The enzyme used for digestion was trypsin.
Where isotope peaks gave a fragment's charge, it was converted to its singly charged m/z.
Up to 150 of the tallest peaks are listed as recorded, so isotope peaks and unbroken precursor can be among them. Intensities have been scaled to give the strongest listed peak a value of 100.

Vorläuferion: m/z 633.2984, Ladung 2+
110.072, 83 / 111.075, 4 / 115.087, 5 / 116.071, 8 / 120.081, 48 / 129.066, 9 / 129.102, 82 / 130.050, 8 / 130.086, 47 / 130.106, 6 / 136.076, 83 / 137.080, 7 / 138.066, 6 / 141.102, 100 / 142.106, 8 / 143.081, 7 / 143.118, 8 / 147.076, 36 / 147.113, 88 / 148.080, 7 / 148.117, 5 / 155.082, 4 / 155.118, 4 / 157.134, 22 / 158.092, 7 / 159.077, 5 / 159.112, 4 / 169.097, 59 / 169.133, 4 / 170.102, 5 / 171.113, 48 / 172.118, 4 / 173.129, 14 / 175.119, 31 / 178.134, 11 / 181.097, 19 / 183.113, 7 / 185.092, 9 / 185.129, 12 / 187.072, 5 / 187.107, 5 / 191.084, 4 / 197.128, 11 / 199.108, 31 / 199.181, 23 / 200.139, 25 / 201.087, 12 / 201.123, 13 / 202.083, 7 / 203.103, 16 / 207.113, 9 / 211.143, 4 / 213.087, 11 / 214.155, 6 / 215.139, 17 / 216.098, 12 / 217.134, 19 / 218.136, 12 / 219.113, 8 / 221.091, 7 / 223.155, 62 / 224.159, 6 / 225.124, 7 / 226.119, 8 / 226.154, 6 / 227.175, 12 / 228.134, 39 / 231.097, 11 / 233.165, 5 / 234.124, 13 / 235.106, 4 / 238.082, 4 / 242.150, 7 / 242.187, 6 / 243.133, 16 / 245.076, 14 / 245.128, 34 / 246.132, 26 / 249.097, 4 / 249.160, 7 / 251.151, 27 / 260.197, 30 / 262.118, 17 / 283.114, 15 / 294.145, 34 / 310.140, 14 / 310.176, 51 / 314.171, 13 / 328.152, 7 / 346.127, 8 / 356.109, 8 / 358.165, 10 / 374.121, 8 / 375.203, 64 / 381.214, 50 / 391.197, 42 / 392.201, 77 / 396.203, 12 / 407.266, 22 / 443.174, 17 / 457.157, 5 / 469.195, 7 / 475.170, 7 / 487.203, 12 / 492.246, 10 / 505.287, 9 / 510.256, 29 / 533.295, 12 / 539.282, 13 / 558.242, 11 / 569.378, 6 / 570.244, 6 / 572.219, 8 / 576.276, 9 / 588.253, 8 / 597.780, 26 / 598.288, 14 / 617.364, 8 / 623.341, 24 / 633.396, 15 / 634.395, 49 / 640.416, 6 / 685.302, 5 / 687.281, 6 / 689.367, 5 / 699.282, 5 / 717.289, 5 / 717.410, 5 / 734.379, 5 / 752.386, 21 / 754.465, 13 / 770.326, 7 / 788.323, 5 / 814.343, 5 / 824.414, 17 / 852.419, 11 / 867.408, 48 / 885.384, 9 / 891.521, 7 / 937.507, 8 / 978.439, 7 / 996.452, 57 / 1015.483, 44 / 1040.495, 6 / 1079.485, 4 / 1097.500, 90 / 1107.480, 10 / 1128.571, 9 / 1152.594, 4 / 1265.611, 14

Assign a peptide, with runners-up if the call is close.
{"APTEDELEAYK": "99%"}

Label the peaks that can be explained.
129.10 y1-H2O, 130.09 y1-NH3, 130.11 y1-H2O iso1, 136.08 Y immonium, 137.08 Y immonium iso1, 141.10 a2, 142.11 a2 iso1, 147.11 y1, 148.12 y1 iso1, 169.10 b2, 170.10 b2 iso1, 242.15 a3, 310.14 PTE-H2O internal, 310.18 y2, 314.17 LEA internal, 328.15 PTE internal, 346.13 TED internal, 356.11 EDE-H2O internal, 374.12 EDE internal, 381.21 y3, 443.17 PTED internal, 475.17 TEDE internal, 487.20 EDEL internal, 492.25 y4-H2O, 510.26 y4, 572.22 PTEDE internal, 597.78 y10^2+, 623.34 y5, 685.30 PTEDEL internal, 734.38 y6-H2O, 752.39 y6, 867.41 y7, 885.38 b8, 978.44 y8-H2O, 996.45 y8, 1079.49 y9-H2O, 1097.50 y9

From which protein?
Pre-mRNA-splicing factor SLU7 (LOC118276427, A0A2H1WRM1, Spodoptera frugiperda), residues 556 to 566 (not unique: other genes encoding it, 1).

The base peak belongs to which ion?
That's a2 at m/z 141.102, in other words the first 2 residues (AP), charge 1+, minus CO.